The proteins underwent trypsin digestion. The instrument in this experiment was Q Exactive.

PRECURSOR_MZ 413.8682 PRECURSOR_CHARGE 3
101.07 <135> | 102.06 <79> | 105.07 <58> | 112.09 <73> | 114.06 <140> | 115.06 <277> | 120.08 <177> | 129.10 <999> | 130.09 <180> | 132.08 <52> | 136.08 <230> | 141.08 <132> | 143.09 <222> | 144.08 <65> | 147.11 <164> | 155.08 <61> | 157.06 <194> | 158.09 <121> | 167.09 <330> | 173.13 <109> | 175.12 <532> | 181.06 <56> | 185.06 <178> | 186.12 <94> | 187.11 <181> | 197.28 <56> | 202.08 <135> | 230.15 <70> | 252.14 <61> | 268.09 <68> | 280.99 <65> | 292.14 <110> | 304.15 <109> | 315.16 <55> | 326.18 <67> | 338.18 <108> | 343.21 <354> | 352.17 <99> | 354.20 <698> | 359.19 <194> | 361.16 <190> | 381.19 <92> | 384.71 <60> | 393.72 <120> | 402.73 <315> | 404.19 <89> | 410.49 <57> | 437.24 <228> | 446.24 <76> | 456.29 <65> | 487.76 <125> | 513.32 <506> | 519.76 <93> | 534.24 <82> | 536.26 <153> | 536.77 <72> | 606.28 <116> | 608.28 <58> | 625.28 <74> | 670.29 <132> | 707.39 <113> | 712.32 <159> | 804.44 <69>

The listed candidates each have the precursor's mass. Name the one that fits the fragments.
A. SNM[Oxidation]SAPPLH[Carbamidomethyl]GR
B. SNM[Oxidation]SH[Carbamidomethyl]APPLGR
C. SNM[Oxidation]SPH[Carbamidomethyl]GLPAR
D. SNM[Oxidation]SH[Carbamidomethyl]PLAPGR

Chosen: C (SNM[Oxidation]SPH[Carbamidomethyl]GLPAR).

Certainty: good
Identified fragments:
y6++ 354.20
y1 175.12
y5 513.32
y3 343.21
y7++ 402.73
y8-H2O++ 437.24
b2-NH3 185.06
b2 202.08
y9-CH4SO++ 487.76
y1-NH3 158.09
y6 707.39
y9++ 519.76
y8++ 446.24
immonium R-NH3 112.09
y7 804.44
y3-NH3 326.18
y4 456.29